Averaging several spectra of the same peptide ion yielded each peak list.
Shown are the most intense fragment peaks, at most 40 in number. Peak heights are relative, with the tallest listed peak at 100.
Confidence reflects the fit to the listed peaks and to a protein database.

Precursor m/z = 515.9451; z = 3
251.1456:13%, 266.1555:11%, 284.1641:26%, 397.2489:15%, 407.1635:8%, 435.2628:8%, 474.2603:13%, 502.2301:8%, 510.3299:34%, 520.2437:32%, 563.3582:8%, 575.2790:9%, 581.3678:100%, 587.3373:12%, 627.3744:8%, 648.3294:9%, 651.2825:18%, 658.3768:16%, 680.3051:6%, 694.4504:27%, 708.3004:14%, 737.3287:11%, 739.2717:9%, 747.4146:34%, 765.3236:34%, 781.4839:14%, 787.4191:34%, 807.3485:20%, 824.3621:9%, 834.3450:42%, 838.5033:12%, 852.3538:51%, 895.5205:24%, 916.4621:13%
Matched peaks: 581.3678 [y5+] | 852.3538 [b9+] | 834.3450 [b9-H2O+] | 510.3299 [y4+] | 765.3236 [b8+] | 520.2437 [b5+] | 694.4504 [y6+] | 284.1641 [y2+] | 895.5205 [y9+] | 651.2825 [b6+] | 397.2489 [y3+] | 781.4839 [y7+] | 708.3004 [b7+] | 251.1456 [b2+] | 838.5033 [y8+] | 266.1555 [y2-H2O+] | 737.3287 [a8+] | 824.3621 [a9+] | 648.3294 [y13++] | 575.2790 [b12++] | 435.2628 [int ALIH] | 502.2301 [b5-H2O+] | 407.1635 [int HGPD] | 680.3051 [a7+]
Sequence: LHGPDMGGSIALIHK
Assignment confidence: 99%
Modifications: none; Molecular formula: C68H112N20O19S; Calculated mass: 1544.8133 Da; Residues the ladder does not order: L1-H2, G3-D5, H14-K15

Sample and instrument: Biological source: Zea mays. Fragmentation used: CID.